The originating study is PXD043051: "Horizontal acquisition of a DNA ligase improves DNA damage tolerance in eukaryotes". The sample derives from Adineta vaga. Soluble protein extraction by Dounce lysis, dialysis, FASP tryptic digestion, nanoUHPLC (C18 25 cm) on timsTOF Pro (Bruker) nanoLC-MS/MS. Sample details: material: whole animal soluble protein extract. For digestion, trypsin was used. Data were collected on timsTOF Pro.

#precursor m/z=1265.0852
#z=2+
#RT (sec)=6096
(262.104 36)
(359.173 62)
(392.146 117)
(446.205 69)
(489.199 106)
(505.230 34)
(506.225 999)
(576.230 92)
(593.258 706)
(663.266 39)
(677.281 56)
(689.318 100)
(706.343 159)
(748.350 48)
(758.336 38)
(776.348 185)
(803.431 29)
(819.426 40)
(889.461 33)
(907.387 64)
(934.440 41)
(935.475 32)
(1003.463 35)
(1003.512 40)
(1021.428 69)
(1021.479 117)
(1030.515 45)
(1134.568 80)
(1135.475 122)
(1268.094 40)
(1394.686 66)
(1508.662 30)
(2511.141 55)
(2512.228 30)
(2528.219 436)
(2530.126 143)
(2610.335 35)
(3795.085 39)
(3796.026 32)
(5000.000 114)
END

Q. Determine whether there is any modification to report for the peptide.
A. No, nothing to report.

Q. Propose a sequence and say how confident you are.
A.
- DEFIDGVMNNPYLSDIISPFNE (0.99)

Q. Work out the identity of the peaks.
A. 262.104 y2 | 359.173 int(PFN) | 392.146 b3 | 446.205 int(SPFN) | 489.199 y4-NH3 | 505.230 b4 | 506.225 y4 | 576.230 y5-NH3 | 593.258 y5 | 677.281 b6 | 689.318 y6-NH3 | 706.343 y6 | 748.350 a7 | 758.336 b7-H2O | 776.348 b7 | 819.426 y7 | 907.387 b8 | 1021.428 b9 | 1021.479 y9 | 1134.568 y10 | 1135.475 b10 | 1394.686 y12 | 1508.662 b13

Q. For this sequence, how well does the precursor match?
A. Calc. m/z 1265.0781, error +5.6 ppm.

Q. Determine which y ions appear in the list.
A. y2, y4, y5, y6, y7, y9, y10 and y12.